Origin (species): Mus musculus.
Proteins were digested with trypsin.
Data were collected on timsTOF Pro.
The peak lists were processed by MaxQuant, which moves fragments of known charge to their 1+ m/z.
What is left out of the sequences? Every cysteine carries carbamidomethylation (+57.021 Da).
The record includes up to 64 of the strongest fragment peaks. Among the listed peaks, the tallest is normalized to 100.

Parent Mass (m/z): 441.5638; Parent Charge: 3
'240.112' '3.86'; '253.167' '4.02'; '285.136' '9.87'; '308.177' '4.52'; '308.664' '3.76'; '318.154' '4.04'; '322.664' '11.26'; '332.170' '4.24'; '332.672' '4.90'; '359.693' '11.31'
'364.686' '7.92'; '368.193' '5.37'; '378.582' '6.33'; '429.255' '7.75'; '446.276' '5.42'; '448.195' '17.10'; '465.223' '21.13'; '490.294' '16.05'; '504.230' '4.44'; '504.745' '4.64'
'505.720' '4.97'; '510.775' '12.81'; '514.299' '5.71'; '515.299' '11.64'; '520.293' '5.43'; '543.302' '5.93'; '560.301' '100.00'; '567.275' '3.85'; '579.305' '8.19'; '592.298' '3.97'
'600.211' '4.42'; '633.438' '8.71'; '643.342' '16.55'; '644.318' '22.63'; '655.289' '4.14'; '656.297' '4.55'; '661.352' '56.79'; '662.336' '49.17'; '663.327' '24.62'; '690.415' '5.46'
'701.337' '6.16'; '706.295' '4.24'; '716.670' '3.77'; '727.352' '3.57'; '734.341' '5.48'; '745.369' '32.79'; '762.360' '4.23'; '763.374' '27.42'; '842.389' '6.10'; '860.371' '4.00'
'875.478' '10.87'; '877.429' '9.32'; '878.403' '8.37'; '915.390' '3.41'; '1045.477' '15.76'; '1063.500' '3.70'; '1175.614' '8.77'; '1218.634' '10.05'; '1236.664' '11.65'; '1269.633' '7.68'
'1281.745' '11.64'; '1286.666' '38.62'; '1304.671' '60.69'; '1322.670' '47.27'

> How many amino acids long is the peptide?
It contains 10 residues.

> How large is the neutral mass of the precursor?
From (m/z − 1.00728) × 3 we get 1321.670 Da.

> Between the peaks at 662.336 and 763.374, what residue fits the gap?
The gap amounts to 101.038; the matching residue is threonine (T) at residue mass 101.048.

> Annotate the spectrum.
* 285.136 = b2
* 322.664 = b4-H2O^2
* 448.195 = b3
* 510.775 = y8-H2O^2
* 560.301 = y5
* 579.305 = y9-H2O^2
* 643.342 = y6-H2O
* 644.318 = b4-H2O
* 661.352 = y6
* 662.336 = b4
* 745.369 = b5-H2O
* 763.374 = b5
* 875.478 = y7
* 878.403 = b6
* 1045.477 = b8-H2O
* 1063.500 = b8
* 1175.614 = y9
* 1322.670 = precursor

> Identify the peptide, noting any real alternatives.
FHYK(hib)TDQGIK
Match probability: 90%